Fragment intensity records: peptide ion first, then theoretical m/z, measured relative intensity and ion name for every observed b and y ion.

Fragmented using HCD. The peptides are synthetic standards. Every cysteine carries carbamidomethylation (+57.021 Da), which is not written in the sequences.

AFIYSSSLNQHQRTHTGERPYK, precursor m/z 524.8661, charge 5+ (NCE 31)
m/z 147.113, Int. 0.021 <y1>
m/z 219.113, Int. 0.447 <b2>
m/z 332.197, Int. 0.080 <b3>
m/z 407.229, Int. 0.017 <y3>
m/z 425.725, Int. 0.016 <y7^2+>
m/z 458.241, Int. 0.011 <y11^3+>
m/z 494.254, Int. 0.015 <y8^2+>
m/z 495.260, Int. 0.005 <b4>
m/z 503.927, Int. 0.040 <y12^3+>
m/z 544.778, Int. 0.005 <y9^2+>
m/z 545.274, Int. 0.005 <b14^3+>
m/z 546.613, Int. 0.011 <y13^3+>
m/z 563.330, Int. 0.006 <y4>
m/z 582.292, Int. 0.007 <b5>
m/z 584.628, Int. 0.121 <y14^3+>
m/z 622.322, Int. 0.134 <y15^3+>
m/z 622.828, Int. 0.041 <y10^2+>
m/z 624.643, Int. 0.005 <b16^3+>
m/z 624.804, Int. 0.016 <b11^2+>
m/z 651.333, Int. 0.297 <y16^3+>
m/z 669.324, Int. 0.015 <b6>
m/z 680.344, Int. 0.572 <y17^3+>
m/z 686.858, Int. 0.091 <y11^2+>
m/z 709.354, Int. 1.000 <y18^3+>
m/z 749.394, Int. 0.041 <y6>
m/z 755.387, Int. 0.090 <y12^2+>
m/z 763.709, Int. 0.284 <y19^3+>
m/z 819.416, Int. 0.041 <y13^2+>
m/z 850.426, Int. 0.044 <y21^3+>
m/z 850.442, Int. 0.044 <y7>
m/z 876.438, Int. 0.076 <y14^2+>
m/z 932.980, Int. 0.023 <y15^2+>
m/z 976.496, Int. 0.024 <y16^2+>
m/z 987.501, Int. 0.014 <y8>
m/z 1020.012, Int. 0.020 <y17^2+>
m/z 1063.528, Int. 0.011 <y18^2+>
m/z 1088.548, Int. 0.008 <y9>

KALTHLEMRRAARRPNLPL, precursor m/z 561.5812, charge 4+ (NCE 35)
m/z 132.102, Int. 0.110 <y1>
m/z 200.139, Int. 0.039 <b2>
m/z 229.155, Int. 0.105 <y2>
m/z 313.223, Int. 0.015 <b3>
m/z 484.289, Int. 0.135 <y12^3+>
m/z 512.296, Int. 0.020 <b13^3+>
m/z 551.330, Int. 0.026 <b5>
m/z 564.998, Int. 0.040 <y14^3+>
m/z 596.681, Int. 0.035 <b15^3+>
m/z 610.685, Int. 0.108 <y15^3+>
m/z 644.367, Int. 0.272 <y16^3+>
m/z 682.062, Int. 0.526 <y17^3+>
m/z 705.741, Int. 1.000 <y18^3+>
m/z 725.930, Int. 0.029 <y12^2+>
m/z 793.457, Int. 0.016 <b7>

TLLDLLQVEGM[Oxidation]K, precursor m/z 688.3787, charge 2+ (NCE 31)
m/z 147.113, Int. 0.228 <y1>
m/z 215.139, Int. 1.000 <b2>
m/z 328.223, Int. 0.076 <b3>
m/z 351.170, Int. 0.238 <y3>
m/z 354.173, Int. 0.047 <y6^2+>
m/z 443.250, Int. 0.283 <b4>
m/z 480.212, Int. 0.134 <y4>
m/z 556.334, Int. 0.074 <b5>
m/z 579.281, Int. 0.216 <y5>
m/z 581.313, Int. 0.164 <y10^2+>
m/z 707.339, Int. 0.305 <y6>
m/z 820.423, Int. 0.441 <y7>
m/z 933.507, Int. 0.243 <y8>
m/z 1048.534, Int. 0.460 <y9>
m/z 1161.618, Int. 0.489 <y10>

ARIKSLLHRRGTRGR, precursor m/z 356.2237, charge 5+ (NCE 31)
m/z 175.119, Int. 0.417 <y1>
m/z 186.124, Int. 0.115 <b5^3+>
m/z 228.146, Int. 0.949 <b2>
m/z 232.140, Int. 0.144 <y2>
m/z 234.809, Int. 0.053 <y6^3+>
m/z 273.659, Int. 0.089 <y5^2+>
m/z 278.682, Int. 0.138 <b5^2+>
m/z 332.529, Int. 0.147 <y8^3+>
m/z 341.230, Int. 0.205 <b3>
m/z 351.710, Int. 0.125 <y6^2+>
m/z 370.223, Int. 0.268 <y9^3+>
m/z 388.242, Int. 0.123 <y3>
m/z 407.918, Int. 0.261 <y10^3+>
m/z 436.929, Int. 1.000 <y11^3+>
m/z 469.325, Int. 0.350 <b4>
m/z 479.627, Int. 0.183 <y12^3+>
m/z 517.322, Int. 0.044 <y13^3+>
m/z 546.311, Int. 0.145 <y5>
m/z 556.357, Int. 0.051 <b5>

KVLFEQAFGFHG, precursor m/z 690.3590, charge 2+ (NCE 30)
m/z 213.098, Int. 1.000 <y2>
m/z 228.171, Int. 0.261 <b2>
m/z 341.255, Int. 0.230 <b3>
m/z 360.167, Int. 0.147 <y3>
m/z 417.188, Int. 0.409 <y4>
m/z 488.323, Int. 0.085 <b4>
m/z 510.779, Int. 0.026 <b9^2+>
m/z 564.257, Int. 0.357 <y5>
m/z 617.366, Int. 0.085 <b5>
m/z 635.294, Int. 0.350 <y6>
m/z 652.843, Int. 0.151 <b11^2+>
m/z 763.352, Int. 0.203 <y7>
m/z 816.461, Int. 0.084 <b7>
m/z 892.395, Int. 0.402 <y8>
m/z 963.530, Int. 0.065 <b8>
m/z 1020.551, Int. 0.108 <b9>
m/z 1039.463, Int. 0.762 <y9>
m/z 1152.547, Int. 0.878 <y10>
m/z 1167.620, Int. 0.325 <b10>
m/z 1251.616, Int. 0.224 <y11>

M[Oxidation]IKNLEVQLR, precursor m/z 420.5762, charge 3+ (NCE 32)
m/z 175.119, Int. 0.269 <y1>
m/z 195.114, Int. 0.013 <b3^2+>
m/z 208.634, Int. 0.008 <y3^2+>
m/z 252.136, Int. 0.005 <b4^2+>
m/z 258.169, Int. 0.033 <y4^2+>
m/z 261.127, Int. 0.050 <b2>
m/z 288.203, Int. 0.267 <y2>
m/z 308.678, Int. 0.007 <b5^2+>
m/z 373.199, Int. 0.019 <b6^2+>
m/z 389.222, Int. 0.051 <b3>
m/z 416.262, Int. 0.730 <y3>
m/z 436.253, Int. 0.007 <y7^2+>
m/z 500.301, Int. 0.024 <y8^2+>
m/z 503.265, Int. 0.196 <b4>
m/z 515.330, Int. 1.000 <y4>
m/z 543.305, Int. 0.006 <b9^2+>
m/z 616.349, Int. 0.172 <b5>
m/z 644.373, Int. 0.224 <y5>
m/z 745.391, Int. 0.090 <b6>
m/z 757.457, Int. 0.039 <y6>
m/z 871.500, Int. 0.047 <y7>

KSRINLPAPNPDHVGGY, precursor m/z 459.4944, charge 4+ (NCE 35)
m/z 182.081, Int. 0.202 <y1>
m/z 216.134, Int. 0.003 <b2>
m/z 239.103, Int. 0.075 <y2>
m/z 296.124, Int. 0.027 <y3>
m/z 300.185, Int. 0.018 <b5^2+>
m/z 356.727, Int. 0.231 <b6^2+>
m/z 372.235, Int. 0.004 <b3>
m/z 372.669, Int. 0.164 <y7^2+>
m/z 395.193, Int. 0.018 <y4>
m/z 405.253, Int. 0.286 <b7^2+>
m/z 440.772, Int. 1.000 <b8^2+>
m/z 478.217, Int. 0.018 <y9^2+>
m/z 480.928, Int. 0.006 <b13^3+>
m/z 485.319, Int. 0.003 <b4>
m/z 489.298, Int. 0.084 <b9^2+>
m/z 532.251, Int. 0.062 <y5>
m/z 532.958, Int. 0.004 <b15^3+>
m/z 546.320, Int. 0.030 <b10^2+>
m/z 562.262, Int. 0.003 <y11^2+>
m/z 599.362, Int. 0.025 <b5>
m/z 647.278, Int. 0.034 <y6>
m/z 652.359, Int. 0.014 <b12^2+>
m/z 712.446, Int. 0.107 <b6>
m/z 720.889, Int. 0.005 <b13^2+>
m/z 744.331, Int. 0.231 <y7>
m/z 809.499, Int. 0.014 <b7>
m/z 858.374, Int. 0.010 <y8>
m/z 880.536, Int. 0.086 <b8>

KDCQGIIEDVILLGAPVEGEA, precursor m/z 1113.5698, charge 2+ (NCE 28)
m/z 219.098, Int. 0.004 <y2>
m/z 244.129, Int. 0.005 <b2>
m/z 276.119, Int. 0.007 <y3>
m/z 404.160, Int. 0.005 <b3>
m/z 405.162, Int. 0.091 <y4>
m/z 504.230, Int. 0.007 <y5>
m/z 532.218, Int. 0.012 <b4>
m/z 579.777, Int. 0.032 <b10^2+>
m/z 589.240, Int. 0.007 <b5>
m/z 601.283, Int. 1.000 <y6>
m/z 636.319, Int. 0.055 <b11^2+>
m/z 672.320, Int. 0.111 <y7>
m/z 692.861, Int. 0.049 <b12^2+>
m/z 702.324, Int. 0.080 <b6>
m/z 729.341, Int. 0.220 <y8>
m/z 749.403, Int. 0.016 <b13^2+>
m/z 777.913, Int. 0.044 <b14^2+>
m/z 813.432, Int. 0.019 <b15^2+>
m/z 815.408, Int. 0.079 <b7>
m/z 842.425, Int. 0.146 <y9>
m/z 861.958, Int. 0.007 <b16^2+>
m/z 911.493, Int. 0.004 <b17^2+>
m/z 944.451, Int. 0.040 <b8>
m/z 955.509, Int. 0.106 <y10>
m/z 976.014, Int. 0.003 <b18^2+>
m/z 1059.478, Int. 0.035 <b9>
m/z 1068.594, Int. 0.020 <y11>
m/z 1069.046, Int. 0.003 <b20^2+>
m/z 1158.546, Int. 0.070 <b10>
m/z 1271.630, Int. 0.108 <b11>
m/z 1384.714, Int. 0.060 <b12>
m/z 1497.798, Int. 0.037 <b13>
m/z 1625.857, Int. 0.008 <b15>

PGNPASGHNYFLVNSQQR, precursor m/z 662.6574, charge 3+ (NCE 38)
m/z 155.081, Int. 0.963 <b2>
m/z 175.119, Int. 0.377 <y1>
m/z 269.124, Int. 0.980 <b3>
m/z 303.178, Int. 0.102 <y2>
m/z 359.667, Int. 0.246 <b8^2+>
m/z 366.177, Int. 0.045 <b4>
m/z 416.688, Int. 0.506 <b9^2+>
m/z 431.236, Int. 0.095 <y3>
m/z 437.214, Int. 0.029 <b5>
m/z 498.220, Int. 0.206 <b10^2+>
m/z 518.268, Int. 0.353 <y4>
m/z 571.754, Int. 0.053 <b11^2+>
m/z 581.268, Int. 0.076 <b7>
m/z 632.311, Int. 1.000 <y5>
m/z 703.352, Int. 0.066 <y11^2+>
m/z 718.327, Int. 0.128 <b8>
m/z 731.379, Int. 0.948 <y6>
m/z 731.863, Int. 0.019 <y12^2+>
m/z 775.379, Int. 0.026 <y13^2+>
m/z 778.368, Int. 0.018 <b15^2+>
m/z 832.370, Int. 0.071 <b9>
m/z 842.397, Int. 0.055 <b16^2+>
m/z 844.464, Int. 0.833 <y7>
m/z 859.424, Int. 0.157 <y15^2+>
m/z 991.532, Int. 0.686 <y8>
m/z 995.433, Int. 0.024 <b10>
m/z 1142.501, Int. 0.029 <b11>
m/z 1154.595, Int. 0.379 <y9>
m/z 1268.638, Int. 0.346 <y10>
m/z 1405.697, Int. 0.057 <y11>
m/z 1462.719, Int. 0.027 <y12>
m/z 1549.751, Int. 0.057 <y13>

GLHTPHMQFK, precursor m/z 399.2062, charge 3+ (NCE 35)
m/z 147.113, Int. 1.000 <y1>
m/z 171.113, Int. 0.359 <b2>
m/z 277.144, Int. 0.062 <y4^2+>
m/z 294.181, Int. 0.957 <y2>
m/z 308.172, Int. 0.994 <b3>
m/z 322.169, Int. 0.554 <b6^2+>
m/z 345.673, Int. 0.782 <y5^2+>
m/z 387.689, Int. 0.161 <b7^2+>
m/z 394.200, Int. 0.490 <y6^2+>
m/z 409.219, Int. 0.345 <b4>
m/z 422.240, Int. 0.340 <y3>
m/z 444.723, Int. 0.138 <y7^2+>
m/z 451.719, Int. 0.186 <b8^2+>
m/z 506.272, Int. 0.046 <b5>
m/z 513.253, Int. 0.151 <y8^2+>
m/z 553.280, Int. 0.910 <y4>
m/z 643.331, Int. 0.172 <b6>
m/z 690.339, Int. 0.359 <y5>
m/z 774.372, Int. 0.064 <b7>
m/z 787.392, Int. 0.576 <y6>
m/z 888.440, Int. 0.088 <y7>